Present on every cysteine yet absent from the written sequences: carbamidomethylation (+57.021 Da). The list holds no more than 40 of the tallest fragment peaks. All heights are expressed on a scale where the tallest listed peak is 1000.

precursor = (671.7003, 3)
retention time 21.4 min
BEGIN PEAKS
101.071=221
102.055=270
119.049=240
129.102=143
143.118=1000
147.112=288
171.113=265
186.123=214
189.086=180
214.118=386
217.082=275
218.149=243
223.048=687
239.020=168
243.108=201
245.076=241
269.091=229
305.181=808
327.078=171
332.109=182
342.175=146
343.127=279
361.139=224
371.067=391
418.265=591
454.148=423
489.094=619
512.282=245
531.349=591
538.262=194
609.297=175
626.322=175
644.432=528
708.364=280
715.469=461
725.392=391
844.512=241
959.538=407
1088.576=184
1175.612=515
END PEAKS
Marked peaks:
mz,ion
147.11,y1+
218.15,y2+
305.18,y3+
418.27,y4+
531.35,y5+
644.43,y6+
715.47,y7+
844.51,y8+
959.54,y9+
1088.58,y10+
1175.61,y11+
171.11,b2+
512.28,b5+
626.32,b6+
725.39,b7+
129.10,y1-H2O+
609.30,b6-NH3+
708.36,b7-NH3+
143.12,a2+
186.12,int NV-CO
189.09,int SE-CO
214.12,int NV
217.08,int SE
243.11,int QN
245.08,int ED
332.11,int SED
342.18,int QNV
101.07,immonium Q
102.06,immonium E
Assignment: GIQNVNVLSEDEALLLSAK
Probability: 0.99
Modified residues: none | Formula: C87H149N23O31 | Share of listed intensity explained: 73% | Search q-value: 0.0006 | Measured neutral mass: 2012.079 Da

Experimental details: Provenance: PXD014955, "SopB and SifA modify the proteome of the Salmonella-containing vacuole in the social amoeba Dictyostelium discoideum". Organisms in this study: Dictyostelium discoideum and Salmonella enterica subsp. enterica serovar Typhimurium str. 14028S. The sample: fraction: gel slice 4. Protease: trypsin. Acquired on Q Exactive with HCD.